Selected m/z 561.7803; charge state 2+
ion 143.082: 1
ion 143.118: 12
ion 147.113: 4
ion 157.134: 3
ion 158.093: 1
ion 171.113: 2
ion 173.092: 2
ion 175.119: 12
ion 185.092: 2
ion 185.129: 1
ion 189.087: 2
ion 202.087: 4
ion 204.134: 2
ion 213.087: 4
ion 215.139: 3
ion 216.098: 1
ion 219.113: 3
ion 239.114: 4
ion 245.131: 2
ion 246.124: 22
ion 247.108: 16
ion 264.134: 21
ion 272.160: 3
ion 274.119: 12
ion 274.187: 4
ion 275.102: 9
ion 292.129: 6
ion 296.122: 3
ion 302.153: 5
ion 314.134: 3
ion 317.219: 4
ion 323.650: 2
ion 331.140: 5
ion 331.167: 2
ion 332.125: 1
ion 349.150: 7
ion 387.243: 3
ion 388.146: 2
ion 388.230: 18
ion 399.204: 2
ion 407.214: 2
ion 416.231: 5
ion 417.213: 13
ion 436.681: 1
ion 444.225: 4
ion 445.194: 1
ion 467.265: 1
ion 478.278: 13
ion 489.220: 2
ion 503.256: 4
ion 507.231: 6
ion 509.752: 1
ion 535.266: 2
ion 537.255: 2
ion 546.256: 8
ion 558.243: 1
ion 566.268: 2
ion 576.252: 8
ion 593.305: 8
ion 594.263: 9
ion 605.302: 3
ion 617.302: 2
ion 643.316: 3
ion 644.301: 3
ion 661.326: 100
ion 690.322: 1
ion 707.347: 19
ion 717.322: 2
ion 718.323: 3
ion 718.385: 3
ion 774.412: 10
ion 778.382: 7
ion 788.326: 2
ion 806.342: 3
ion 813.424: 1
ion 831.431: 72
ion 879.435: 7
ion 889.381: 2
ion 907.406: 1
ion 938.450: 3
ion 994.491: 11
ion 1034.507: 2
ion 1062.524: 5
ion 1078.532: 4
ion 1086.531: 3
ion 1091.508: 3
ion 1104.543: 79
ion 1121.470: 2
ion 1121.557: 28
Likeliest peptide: QYGITGDNVR
Estimated probability: 99%
Chemical formula: C47H75N15O17
Calculated monoisotopic mass: 1121.5465 Da
Precursor error: -0.4 ppm
Bonds covered: 8 of 9
Source protein: CDK5 regulatory subunit-associated protein 3 (Cdk5rap3, Q99LM2)
Order not shown by the fragments: T5-G6
Annotation:
661.33	y6
831.43	y8
264.13	a2
388.23	y3
175.12	y1
143.12	internal GI-CO
274.12	b2-H2O
994.49	y9
774.41	y7
275.10	b2-NH3
546.26	b5-NH3
349.15	b3
292.13	b2
331.14	b3-H2O
274.19	y2
444.23	b4-H2O
503.26	y4
272.16	internal GIT
215.14	internal IT
643.32	y6-H2O
644.30	y6-NH3
407.21	y8-H2O++
171.11	internal GI
331.17	y6++
717.32	b7-H2O
388.15	internal TGDN
332.13	b3-NH3
813.42	y8-H2O
158.09	y1-NH3

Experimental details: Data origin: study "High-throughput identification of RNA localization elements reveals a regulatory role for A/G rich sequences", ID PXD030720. The sample was prepared from Mus musculus. Sample conditions: material: RNA pull-down eluate from differentiated neuronal cell lysate; extract: desthiobiotinylated RNA affinity purification. Digested with trypsin. Acquired on Q Exactive HF. Fragment m/z values are singly charged equivalents where a charge could be assigned, and as recorded otherwise.